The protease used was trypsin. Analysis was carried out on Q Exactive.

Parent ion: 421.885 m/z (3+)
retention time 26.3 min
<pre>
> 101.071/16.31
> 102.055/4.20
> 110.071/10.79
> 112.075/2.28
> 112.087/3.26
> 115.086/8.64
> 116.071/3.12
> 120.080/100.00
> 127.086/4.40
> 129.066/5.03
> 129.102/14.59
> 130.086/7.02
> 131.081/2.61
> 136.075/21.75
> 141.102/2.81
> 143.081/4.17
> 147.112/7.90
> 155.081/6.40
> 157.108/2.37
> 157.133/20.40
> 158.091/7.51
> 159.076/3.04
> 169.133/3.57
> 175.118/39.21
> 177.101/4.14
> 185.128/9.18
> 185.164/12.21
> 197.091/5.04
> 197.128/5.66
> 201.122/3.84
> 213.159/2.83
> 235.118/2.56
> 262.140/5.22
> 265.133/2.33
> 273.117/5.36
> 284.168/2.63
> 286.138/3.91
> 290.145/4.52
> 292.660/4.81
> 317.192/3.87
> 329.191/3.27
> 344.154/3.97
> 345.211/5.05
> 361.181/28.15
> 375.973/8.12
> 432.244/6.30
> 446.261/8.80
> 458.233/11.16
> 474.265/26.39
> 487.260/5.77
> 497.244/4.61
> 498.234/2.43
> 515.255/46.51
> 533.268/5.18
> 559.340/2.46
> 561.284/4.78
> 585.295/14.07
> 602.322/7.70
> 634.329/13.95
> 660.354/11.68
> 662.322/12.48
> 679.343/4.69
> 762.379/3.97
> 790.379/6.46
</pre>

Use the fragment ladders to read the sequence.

Converting the precursor at m/z 421.885 (3+) to neutral mass gives 1262.633 Da.

y series, C-terminal residue first, counted from water plus a proton (19.018):
y1 175.118: +156.100 = R
y2 290.145: +115.027 = D
y3 361.181: +71.036 = A
y4 474.265: +113.084 = L/I
y5 602.322: +128.057 = Q
Gap between the last y ion and the whole peptide (MH+): 661.32 = an open gap

b ions in order from the N-terminus, measured from a proton (1.007):
b ion 329.191: +328.184 = an open gap
b ion 458.233: +129.042 = E
b ion 515.255: +57.022 = G
b ion 662.322: +147.067 = F
b ion 790.379: +128.057 = Q

Together the steps give [328.184 Da]EGFQLADR, with each open stretch written as its mass. L is written for L/I.

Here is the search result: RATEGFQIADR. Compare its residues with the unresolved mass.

328.184: RAT, 328.186 by calculation
Peptide mass: 1262.637 Da (calculated).

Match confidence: 99%
Peak annotations:
120.080	imm(F)
515.255	b5
175.118	y1
361.181	y3
474.265	y4
157.133	internal-IA-CO
101.071	imm(Q)
585.295	y5-NH3
634.329	a6
662.322	b6
458.233	b4
185.128	internal-IA
602.322	y5
158.091	y1-NH3
790.379	b7
487.260	a5
273.117	y2-NH3
292.660	y5-H2O^2
497.244	b5-H2O
290.145	y2
102.055	imm(E)
344.154	y3-NH3
329.191	b3
112.087	imm(R-NH3)
157.108	y1-H2O